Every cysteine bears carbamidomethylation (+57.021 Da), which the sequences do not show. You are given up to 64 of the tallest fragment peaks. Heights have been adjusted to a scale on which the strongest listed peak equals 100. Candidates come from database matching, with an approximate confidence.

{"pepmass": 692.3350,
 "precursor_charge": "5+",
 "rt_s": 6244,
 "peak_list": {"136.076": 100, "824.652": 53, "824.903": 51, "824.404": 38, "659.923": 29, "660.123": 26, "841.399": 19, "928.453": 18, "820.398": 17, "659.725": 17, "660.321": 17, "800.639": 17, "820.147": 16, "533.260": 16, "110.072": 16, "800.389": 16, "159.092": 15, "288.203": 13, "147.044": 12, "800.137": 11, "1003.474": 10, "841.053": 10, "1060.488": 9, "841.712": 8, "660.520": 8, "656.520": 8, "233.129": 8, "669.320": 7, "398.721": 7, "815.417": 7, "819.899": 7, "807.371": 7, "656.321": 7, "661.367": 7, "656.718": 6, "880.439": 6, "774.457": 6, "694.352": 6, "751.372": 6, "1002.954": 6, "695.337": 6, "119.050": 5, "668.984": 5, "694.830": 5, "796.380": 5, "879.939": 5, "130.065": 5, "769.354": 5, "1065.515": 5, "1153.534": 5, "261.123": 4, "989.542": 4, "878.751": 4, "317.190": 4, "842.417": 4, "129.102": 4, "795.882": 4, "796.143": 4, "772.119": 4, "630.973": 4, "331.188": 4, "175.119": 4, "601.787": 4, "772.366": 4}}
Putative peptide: YPIE[+14.0157]HGIITNWDDMEKIWHHSFYNELR
Estimated confidence: more likely than not, 75%
Competing matches: another sequence or form, less likely, 25%
Neutral mass: 3456.639 Da
Annotation: 136.08 immonium Y; 659.92 y26^5 isotope; 660.12 y26^5 2nd isotope; 928.45 y7; 659.73 y26^5; 660.32 y26^5 3rd isotope; 533.26 y8++; 110.07 immonium H; 159.09 immonium W; 288.20 y2; 841.05 y19+++; 1060.49 y16++; 233.13 a2; 669.32 y15+++ isotope; 815.42 y12++; 807.37 y18+++; 661.37 int PIE[+14.0157]HGI; 880.44 y13++ isotope; 694.35 y5; 751.37 y11++; 695.34 y10++ isotope; 668.98 y15+++; 694.83 y10++; 879.94 y13++; 769.35 y17+++; 1065.52 y8; 1153.53 y17++; 261.12 b2; 878.75 y20+++; 175.12 y1; 601.79 y9++

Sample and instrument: Sampled organism(s): Mus musculus. The protein sample was treated with trypsin for digestion. Spectra from Q Exactive HF-X, fragmentation method HCD.